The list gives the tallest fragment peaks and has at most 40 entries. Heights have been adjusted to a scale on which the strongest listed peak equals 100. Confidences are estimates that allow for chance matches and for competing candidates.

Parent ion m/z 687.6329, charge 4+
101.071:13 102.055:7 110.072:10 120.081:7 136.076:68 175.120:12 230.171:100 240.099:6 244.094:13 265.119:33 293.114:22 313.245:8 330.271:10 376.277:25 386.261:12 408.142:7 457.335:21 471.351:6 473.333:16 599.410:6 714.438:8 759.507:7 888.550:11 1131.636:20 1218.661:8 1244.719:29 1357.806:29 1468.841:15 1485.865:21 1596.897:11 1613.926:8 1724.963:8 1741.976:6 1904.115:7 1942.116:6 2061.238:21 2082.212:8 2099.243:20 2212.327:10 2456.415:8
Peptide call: YEDQLK(+229.16)QQQLLNEENLRK(+229.16)
Conf.: 0.99
Other possibilities: none found
Calculated mass: 2746.5019 Da
Precursor error: +0.2 ppm
Cleavages seen: 13 of 17
Matched peaks:
101.071 13 Q immonium
102.055 7 E immonium
110.072 10 ?
120.081 7 ?
136.076 68 Y immonium
175.120 12 ?
230.171 100 intact tag
240.099 6 ?
244.094 13 int DQ
265.119 33 a(2)
293.114 22 b(2)
313.245 8 ?
330.271 10 ?
376.277 25 y(1)
386.261 12 ?
408.142 7 b(3)
457.335 21 ?
471.351 6 int LK(+229.16)
473.333 16 ?
599.410 6 int QLK(+229.16)
714.438 8 int DQLK(+229.16)
759.507 7 y(4)
888.550 11 y(5)
1131.636 20 y(7)
1218.661 8 ?
1244.719 29 y(8)
1357.806 29 y(9)
1468.841 15 y(10)-NH3
1485.865 21 y(10)
1596.897 11 y(11)-NH3
1613.926 8 y(11)
1724.963 8 y(12)-NH3
1741.976 6 y(12)
1904.115 7 ?
1942.116 6 ?
2061.238 21 ?
2082.212 8 y(13)-NH3
2099.243 20 y(13)
2212.327 10 y(14)
2456.415 8 ?

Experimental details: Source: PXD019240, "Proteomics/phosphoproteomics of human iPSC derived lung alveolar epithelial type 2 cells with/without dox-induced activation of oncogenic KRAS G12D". The sample was obtained from Homo sapiens. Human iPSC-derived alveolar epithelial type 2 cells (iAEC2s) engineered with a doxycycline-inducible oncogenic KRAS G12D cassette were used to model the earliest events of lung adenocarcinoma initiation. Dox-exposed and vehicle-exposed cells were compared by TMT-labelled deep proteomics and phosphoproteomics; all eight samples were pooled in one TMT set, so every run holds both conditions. The sample: strain: iPSC line with NKX2-1 GFP and SFTPC tdTomato reporters; material: iPSC-derived alveolar epithelial type 2 cells; genotype: doxycycline-inducible KRAS G12D in AAVS1; extract: whole proteome; tmt mix: doxycycline vs vehicle. Proteins were subjected to digestion with trypsin. Mass spectrometer used: Q Exactive HF-X. Multiply charged fragments may be listed at their singly charged m/z, since the data were charge-deconvoluted.